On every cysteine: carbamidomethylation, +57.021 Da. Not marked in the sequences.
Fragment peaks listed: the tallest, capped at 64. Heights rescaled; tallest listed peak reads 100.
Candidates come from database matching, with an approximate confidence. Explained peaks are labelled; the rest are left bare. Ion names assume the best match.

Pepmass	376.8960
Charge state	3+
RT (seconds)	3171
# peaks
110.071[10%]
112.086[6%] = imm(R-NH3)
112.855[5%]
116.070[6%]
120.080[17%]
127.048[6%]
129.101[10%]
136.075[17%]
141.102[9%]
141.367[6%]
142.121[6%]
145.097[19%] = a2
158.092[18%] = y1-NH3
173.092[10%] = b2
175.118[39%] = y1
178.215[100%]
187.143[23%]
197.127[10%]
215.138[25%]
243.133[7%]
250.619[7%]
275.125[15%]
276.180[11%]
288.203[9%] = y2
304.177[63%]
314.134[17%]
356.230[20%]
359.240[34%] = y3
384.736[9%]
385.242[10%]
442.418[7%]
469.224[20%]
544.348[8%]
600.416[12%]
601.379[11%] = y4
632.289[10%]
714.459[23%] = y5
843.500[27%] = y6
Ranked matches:
* ATIELK[GG]ALR (prob. 99%)
Mods: a diglycine remnant of ubiquitin on K6
Formula: C49H89N15O15
Calculated monoisotopic mass: 1127.6663 Da
Precursor error: -0.1 ppm
Explained intensity: 30%
Bonds covered: 7 of 8
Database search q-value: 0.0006
From protein: SWI/SNF-related matrix-associated actin-dependent regulator of chromatin subfamily A member 4 (SMARCA4, P51532)
Protein's organism: Homo sapiens
Neutral mass: 1127.666 Da
Order not fixed by the main ion series: A1-T2

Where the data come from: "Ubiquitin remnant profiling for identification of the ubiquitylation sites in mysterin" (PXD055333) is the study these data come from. Source species: Homo sapiens. Experimental condition: strain: HEK293T; material: cells; genotype: mysterin RING finger mutant (H4014N) overexpression; extract: K-ε-GG ubiquitin remnant peptide enrichment. For digestion, trypsin was used. Fragmentation: HCD; instrument: Orbitrap Fusion Lumos.